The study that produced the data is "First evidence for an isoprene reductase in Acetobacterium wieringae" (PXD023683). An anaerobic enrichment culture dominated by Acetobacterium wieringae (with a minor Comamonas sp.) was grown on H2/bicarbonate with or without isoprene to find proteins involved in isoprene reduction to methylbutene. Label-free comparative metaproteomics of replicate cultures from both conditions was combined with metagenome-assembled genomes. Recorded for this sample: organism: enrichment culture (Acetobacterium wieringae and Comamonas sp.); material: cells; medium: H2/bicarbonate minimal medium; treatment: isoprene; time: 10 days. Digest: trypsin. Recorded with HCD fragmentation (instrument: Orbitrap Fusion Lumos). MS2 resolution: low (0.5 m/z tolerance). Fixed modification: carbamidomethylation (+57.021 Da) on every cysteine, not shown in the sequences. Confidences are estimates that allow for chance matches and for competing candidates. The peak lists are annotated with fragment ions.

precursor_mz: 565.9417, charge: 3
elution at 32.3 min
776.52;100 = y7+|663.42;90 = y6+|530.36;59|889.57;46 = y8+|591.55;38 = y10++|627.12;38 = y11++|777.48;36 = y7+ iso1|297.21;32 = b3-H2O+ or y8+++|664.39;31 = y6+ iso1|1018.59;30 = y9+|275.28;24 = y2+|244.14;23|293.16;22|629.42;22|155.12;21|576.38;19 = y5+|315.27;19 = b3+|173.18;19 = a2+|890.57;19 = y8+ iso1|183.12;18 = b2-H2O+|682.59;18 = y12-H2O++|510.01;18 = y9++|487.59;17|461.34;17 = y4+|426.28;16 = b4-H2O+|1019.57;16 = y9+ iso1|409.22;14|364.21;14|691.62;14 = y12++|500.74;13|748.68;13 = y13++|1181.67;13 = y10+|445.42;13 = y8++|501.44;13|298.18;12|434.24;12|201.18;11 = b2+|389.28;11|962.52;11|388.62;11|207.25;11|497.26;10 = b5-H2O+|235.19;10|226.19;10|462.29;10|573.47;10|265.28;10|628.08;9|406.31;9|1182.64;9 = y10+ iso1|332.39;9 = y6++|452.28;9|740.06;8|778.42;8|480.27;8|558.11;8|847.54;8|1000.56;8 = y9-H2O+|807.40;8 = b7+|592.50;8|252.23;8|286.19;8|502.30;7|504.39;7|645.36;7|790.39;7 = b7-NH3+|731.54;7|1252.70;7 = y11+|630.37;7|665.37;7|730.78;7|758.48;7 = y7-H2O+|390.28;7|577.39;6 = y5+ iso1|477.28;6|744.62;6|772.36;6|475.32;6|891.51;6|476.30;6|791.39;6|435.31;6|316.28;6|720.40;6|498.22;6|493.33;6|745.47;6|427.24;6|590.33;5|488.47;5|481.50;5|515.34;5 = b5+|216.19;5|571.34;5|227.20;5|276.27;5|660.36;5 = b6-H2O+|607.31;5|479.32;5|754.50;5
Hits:
* EANEAYEILSDADKK (firm, 99%)
Elemental formula: C72H114N18O29